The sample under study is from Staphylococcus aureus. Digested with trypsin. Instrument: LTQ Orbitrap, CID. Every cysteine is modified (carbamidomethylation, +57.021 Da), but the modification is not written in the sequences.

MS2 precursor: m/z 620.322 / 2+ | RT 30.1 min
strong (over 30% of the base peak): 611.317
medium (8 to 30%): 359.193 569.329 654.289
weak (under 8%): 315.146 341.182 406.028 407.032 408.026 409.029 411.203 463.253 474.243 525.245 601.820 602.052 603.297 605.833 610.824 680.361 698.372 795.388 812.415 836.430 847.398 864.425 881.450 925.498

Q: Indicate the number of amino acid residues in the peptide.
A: Residues: 10.

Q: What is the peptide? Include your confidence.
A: QWLNEPLPDK
Match confidence: 99%

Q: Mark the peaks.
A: b2+ (315.146), y3-H2O+ (341.182), y3+ (359.193), b3-NH3+ (411.203), y8++ (463.253), b4-NH3+ (525.245), y5+ (569.329), precursor-H2O++ (611.317), b5-NH3+ (654.289), y6-H2O+ (680.361), y6+ (698.372), y7-NH3+ (795.388), y7+ (812.415), b7-NH3+ (864.425), b7+ (881.450), y8+ (925.498)